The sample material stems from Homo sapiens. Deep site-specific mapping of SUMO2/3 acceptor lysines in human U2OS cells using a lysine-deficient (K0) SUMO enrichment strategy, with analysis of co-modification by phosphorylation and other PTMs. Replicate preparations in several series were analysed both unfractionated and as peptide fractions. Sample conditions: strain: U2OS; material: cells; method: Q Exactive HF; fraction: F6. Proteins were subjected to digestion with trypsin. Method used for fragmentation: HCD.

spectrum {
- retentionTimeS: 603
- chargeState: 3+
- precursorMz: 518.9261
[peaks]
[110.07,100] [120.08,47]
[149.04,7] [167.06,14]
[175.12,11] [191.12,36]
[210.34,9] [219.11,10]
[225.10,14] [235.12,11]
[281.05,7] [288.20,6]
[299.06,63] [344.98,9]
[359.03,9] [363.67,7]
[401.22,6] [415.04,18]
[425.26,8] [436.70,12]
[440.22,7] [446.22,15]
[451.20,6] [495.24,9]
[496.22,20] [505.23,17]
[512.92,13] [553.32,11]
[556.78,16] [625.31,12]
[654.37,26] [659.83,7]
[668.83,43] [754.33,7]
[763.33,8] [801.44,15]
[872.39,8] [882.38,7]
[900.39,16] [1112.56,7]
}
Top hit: AFSHSSHFTQHLR - 0.99
Calculated mass: 1553.7488 Da | Explained intensity: 63% | Protein: Zinc finger protein GLI4 (GLI4, P10075) | Protein positions: 247-259 | Order not shown by the fragments: S5-H7
Fragment ions: [(175.12, "y(1)"), (288.20, "y(2)"), (425.26, "y(3)"), (553.32, "y(4)"), (654.37, "y(5)"), (801.44, "y(6)"), (401.22, "y(6)++"), (1112.56, "y(9)"), (556.78, "y(9)++"), (625.31, "y(10)++"), (668.83, "y(11)++"), (446.22, "y(11)+++"), (495.24, "y(12)+++"), (219.11, "b(2)"), (754.33, "b(7)"), (451.20, "b(8)++"), (659.83, "y(11)-H2O++"), (191.12, "a(2)"), (512.92, "parent-H2O+++"), (225.10, "internal-SH"), (110.07, "immonium H"), (120.08, "immonium F")]